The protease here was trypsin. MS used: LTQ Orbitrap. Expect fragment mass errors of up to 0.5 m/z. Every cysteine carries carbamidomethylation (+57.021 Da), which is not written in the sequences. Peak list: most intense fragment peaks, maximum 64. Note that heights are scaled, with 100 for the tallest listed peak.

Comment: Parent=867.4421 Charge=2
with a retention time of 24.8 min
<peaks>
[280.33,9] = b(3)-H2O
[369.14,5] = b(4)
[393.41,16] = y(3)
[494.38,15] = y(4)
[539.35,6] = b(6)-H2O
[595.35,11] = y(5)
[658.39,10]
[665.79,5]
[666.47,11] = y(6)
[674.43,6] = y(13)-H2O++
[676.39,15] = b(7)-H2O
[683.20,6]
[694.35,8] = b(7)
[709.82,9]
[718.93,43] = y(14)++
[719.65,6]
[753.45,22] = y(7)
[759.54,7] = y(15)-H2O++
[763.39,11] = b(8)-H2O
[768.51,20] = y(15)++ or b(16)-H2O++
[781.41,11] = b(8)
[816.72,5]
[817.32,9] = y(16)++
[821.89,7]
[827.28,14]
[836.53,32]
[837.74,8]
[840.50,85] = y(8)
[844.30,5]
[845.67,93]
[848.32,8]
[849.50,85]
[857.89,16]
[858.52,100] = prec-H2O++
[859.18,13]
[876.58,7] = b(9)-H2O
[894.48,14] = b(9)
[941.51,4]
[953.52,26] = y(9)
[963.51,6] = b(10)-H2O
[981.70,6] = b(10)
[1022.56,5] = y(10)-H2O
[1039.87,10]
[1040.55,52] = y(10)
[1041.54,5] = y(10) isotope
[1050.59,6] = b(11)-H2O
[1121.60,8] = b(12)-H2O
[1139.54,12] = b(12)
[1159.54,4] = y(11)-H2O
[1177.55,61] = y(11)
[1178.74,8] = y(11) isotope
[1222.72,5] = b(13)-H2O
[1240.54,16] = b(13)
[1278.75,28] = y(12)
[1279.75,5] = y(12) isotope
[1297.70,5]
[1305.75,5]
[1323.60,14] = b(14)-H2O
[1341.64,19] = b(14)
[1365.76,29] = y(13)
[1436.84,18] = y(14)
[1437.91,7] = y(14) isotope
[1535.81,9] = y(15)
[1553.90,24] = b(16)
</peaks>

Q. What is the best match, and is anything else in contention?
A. TPVASTHSISSATTPDR(+6)
Assignment confidence: confident, 99%

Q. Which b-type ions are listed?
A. b4, b7, b8, b9, b10, b12, b13, b14 and b16.

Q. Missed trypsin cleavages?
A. Zero.

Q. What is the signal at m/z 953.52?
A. At m/z 953.52 the ion is y(9), which denotes the last 9 residues (ISSATTPDR), charge 1+.

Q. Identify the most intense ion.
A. m/z 858.52 corresponds to prec-H2O++, i.e. the whole peptide after loss of water.